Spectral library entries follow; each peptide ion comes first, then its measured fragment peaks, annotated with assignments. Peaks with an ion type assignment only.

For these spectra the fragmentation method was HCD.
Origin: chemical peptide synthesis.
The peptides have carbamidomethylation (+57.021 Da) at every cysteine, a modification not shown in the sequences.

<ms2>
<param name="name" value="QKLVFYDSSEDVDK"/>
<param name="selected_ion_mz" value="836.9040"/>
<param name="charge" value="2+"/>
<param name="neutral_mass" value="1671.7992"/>
<moz>129.101 147.112 239.149 240.133 257.159 262.137 352.234 353.216 370.242 452.285 469.308 476.232 599.357 755.339 772.876 779.339 827.901 828.399 894.366 1057.439 1204.493 1303.579 1394.637 1416.656</moz>
<intensity>0.18 0.09 0.20 0.22 0.06 0.11 0.05 0.11 0.15 0.18 0.06 0.06 0.06 0.05 0.06 0.12 0.56 1.00 0.12 0.28 0.50 0.25 0.06 0.28</intensity>
<assignment>"y1-H2O" "y1" "b2-H2O" "b2-NH3" "b2" "y2" "b3-H2O" "b3-NH3" "b3" "b4-NH3" "b4" "y4" "b5-NH3" "b13-NH3^2+" "y13^2+" "y7" "p-H2O^2+" "p-NH3^2+" "y8" "y9" "y10" "y11" "b12-NH3" "y12"</assignment>
</ms2>
Estimated confidence: high, 99%

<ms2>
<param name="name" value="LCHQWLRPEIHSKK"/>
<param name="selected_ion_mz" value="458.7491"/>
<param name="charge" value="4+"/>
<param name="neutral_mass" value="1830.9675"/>
<moz>110.071 129.102 130.086 133.043 147.113 216.134 246.127 250.153 266.124 274.122 275.207 298.097 306.696 362.239 390.469 426.154 499.303 520.292 573.636 610.802 647.374 667.341 702.401 702.895 711.405</moz>
<intensity>0.88 1.00 0.28 0.09 0.36 0.25 0.10 0.12 0.16 0.15 0.10 0.29 0.08 0.25 0.09 0.09 0.10 0.67 0.42 0.28 0.32 0.08 0.12 0.18 0.31</intensity>
<assignment>"Imm-H" "y1-H2O" "y1-NH3" "Imm-C(cam)" "y1" "internal SK" "a2" "y4^2+" "internal HQ" "b2" "y2" "internal CH" "y5^2+" "y3" "y12^4+" "internal CHQ" "y4" "y12^3+" "y13^3+" "b9^2+" "y10^2+" "b10^2+" "y11-H2O^2+" "y11-NH3^2+" "y11^2+"</assignment>
</ms2>
Estimated confidence: high, 99%

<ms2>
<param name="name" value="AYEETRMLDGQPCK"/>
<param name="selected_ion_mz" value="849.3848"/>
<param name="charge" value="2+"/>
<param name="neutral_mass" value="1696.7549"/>
<moz>129.102 130.086 136.075 147.112 207.113 230.095 235.107 258.090 289.133 307.143 364.148 386.185 404.196 515.231 572.249 589.273 603.292 704.303 732.328 750.338 813.864 840.383 840.866 881.377 966.464 994.463 1109.492 1166.514 1205.572 1266.579 1277.557 1294.572 1317.595 1551.650</moz>
<intensity>0.04 0.03 0.05 0.06 0.16 0.12 0.10 0.35 0.04 0.22 0.03 0.06 1.00 0.03 0.04 0.21 0.07 0.06 0.05 0.06 0.04 0.06 0.12 0.03 0.04 0.10 0.56 0.14 0.05 0.34 0.03 0.83 0.03 0.03</intensity>
<assignment>"y1-H2O" "y1-NH3" "Imm-Y" "y1" "a2" "internal PC-CO" "b2" "internal PC" "y2-H2O" "y2" "b3" "y3-H2O" "y3" "y4-NH3" "y5-NH3" "y5" "y10^2+" "y6" "y12^2+" "b6" "y13^2+" "p-H2O^2+" "p-NH3^2+" "b7" "a8" "b8" "b9" "b10" "y10" "a11" "b11-NH3" "b11" "y11-NH3" "b13"</assignment>
</ms2>
Estimated confidence: high, 99%